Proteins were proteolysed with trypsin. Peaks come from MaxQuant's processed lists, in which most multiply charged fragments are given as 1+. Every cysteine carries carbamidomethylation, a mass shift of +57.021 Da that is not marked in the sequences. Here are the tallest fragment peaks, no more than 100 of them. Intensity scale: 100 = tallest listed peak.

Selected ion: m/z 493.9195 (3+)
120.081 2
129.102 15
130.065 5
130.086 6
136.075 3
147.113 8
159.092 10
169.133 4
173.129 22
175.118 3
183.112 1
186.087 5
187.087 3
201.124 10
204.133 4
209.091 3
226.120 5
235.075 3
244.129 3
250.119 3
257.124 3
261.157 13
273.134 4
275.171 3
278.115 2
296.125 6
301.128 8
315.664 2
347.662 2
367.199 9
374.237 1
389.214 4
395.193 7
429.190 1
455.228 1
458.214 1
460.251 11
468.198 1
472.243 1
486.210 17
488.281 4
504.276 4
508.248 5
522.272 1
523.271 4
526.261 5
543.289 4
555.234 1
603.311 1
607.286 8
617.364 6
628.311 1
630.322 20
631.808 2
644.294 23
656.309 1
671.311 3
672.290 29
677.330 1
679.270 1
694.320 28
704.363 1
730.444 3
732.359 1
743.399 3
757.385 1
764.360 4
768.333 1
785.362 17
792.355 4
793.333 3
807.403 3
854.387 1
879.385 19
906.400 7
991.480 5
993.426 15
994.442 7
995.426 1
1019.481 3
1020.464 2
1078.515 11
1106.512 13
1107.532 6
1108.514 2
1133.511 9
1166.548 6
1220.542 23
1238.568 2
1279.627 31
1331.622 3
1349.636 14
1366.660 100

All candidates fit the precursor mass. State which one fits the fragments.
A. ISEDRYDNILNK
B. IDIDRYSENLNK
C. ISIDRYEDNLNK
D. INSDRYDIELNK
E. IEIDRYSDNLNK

C, that is, ISIDRYEDNLNK. b and y ions matched to peaks: 10 for A, 7 for B, 12 for C, 5 for D and 7 for E.

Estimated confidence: confident, 99%
Peaks accounted for: 1366.660 = y11, 1279.627 = y10, 173.129 = a2, 129.102 = y1-H2O, 1349.636 = y11-NH3, 1106.512 = b9, 261.157 = y2, 1078.515 = a9, 201.124 = b2, 147.113 = y1, 130.086 = y1-NH3, 1166.548 = y9, 526.261 = y8²⁺, 488.281 = y4, 244.129 = y2-NH3, 136.075 = imm. Y, 631.808 = y10-NH3²⁺, 603.311 = y5, 374.237 = y3, 183.112 = b2-H2O, 732.359 = y6